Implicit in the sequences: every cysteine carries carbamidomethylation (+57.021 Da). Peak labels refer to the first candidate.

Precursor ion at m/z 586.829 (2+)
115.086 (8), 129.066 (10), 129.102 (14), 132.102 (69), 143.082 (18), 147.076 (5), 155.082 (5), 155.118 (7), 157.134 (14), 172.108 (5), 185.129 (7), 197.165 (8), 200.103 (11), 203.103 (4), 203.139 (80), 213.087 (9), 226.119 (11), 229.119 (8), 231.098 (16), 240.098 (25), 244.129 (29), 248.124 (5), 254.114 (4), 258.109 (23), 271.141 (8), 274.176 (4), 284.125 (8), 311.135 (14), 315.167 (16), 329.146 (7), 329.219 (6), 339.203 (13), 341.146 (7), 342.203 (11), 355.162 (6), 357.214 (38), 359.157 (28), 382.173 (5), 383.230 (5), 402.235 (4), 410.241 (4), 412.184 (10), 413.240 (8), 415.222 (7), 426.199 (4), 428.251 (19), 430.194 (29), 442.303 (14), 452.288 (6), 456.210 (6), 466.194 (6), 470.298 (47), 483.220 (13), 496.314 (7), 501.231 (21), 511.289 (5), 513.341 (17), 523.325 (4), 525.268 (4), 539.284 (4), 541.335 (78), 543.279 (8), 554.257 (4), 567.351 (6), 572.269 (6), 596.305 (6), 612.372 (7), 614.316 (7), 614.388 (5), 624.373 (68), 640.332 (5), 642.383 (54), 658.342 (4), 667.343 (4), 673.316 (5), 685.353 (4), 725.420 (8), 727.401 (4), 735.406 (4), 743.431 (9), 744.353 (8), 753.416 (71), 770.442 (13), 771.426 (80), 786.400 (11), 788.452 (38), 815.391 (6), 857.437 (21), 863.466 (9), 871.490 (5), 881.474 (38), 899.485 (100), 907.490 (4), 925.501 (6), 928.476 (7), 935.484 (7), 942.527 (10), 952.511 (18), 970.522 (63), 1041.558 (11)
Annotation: 132.10 is y1; 203.14 is y2; 274.18 is y3; 402.24 is y4; 244.13 is b2; 357.21 is b3; 470.30 is b4; 541.34 is b5; 642.38 is b6; 771.43 is b7; 899.49 is b8; 970.52 is b9; 1041.56 is b10; 185.13 is y2-H2O; 614.32 is y6-H2O; 685.35 is y7-H2O; 226.12 is b2-H2O; 339.20 is b3-H2O; 452.29 is b4-H2O; 523.33 is b5-H2O; 624.37 is b6-H2O; 753.42 is b7-H2O; 881.47 is b8-H2O; 952.51 is b9-H2O; 329.22 is a3; 442.30 is a4; 513.34 is a5; 614.39 is a6; 743.43 is a7; 871.49 is a8; 942.53 is a9; 115.09 is internal AA-CO; 143.08 is internal AA; 172.11 is internal QA-CO; 200.10 is internal QA; 203.10 is internal TE-CO; 213.09 is internal TE-H2O; 229.12 is internal DI; 231.10 is internal TE; 240.10 is internal EQ-H2O; 258.11 is internal EQ; 271.14 is internal QAA; 311.14 is internal EQA-H2O; 329.15 is internal EQA; 341.15 is internal TEQ-H2O; 342.20 is internal DIL; 359.16 is internal TEQ; 413.24 is internal DILA; 415.22 is internal LATE; 430.19 is internal ATEQ
Interpretation: KDILATEQAAL 0.99
Cleavages seen: 9 of 10 | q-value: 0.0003 | Protein: Synaptonemal complex protein 4 (syp-4, Q9N5K3) | Taxon: Caenorhabditis elegans

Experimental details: The sample originates from Caenorhabditis elegans. The sample: strain: syp-4::ha(ie29); gfp::cosa-1(meIs8); genotype: HA-tagged SYP-4, GFP-tagged COSA-1; material: meiotic nuclei from germline; time: young adult (48 hours after L1); medium: peptone-enriched nematode growth medium with E. coli OP50; treatment: bait: anti-HA antibody (SYP-4::HA); extract: anti-HA immunoprecipitation, in-gel digestion. The peptides come from proteins digested with chymotrypsin.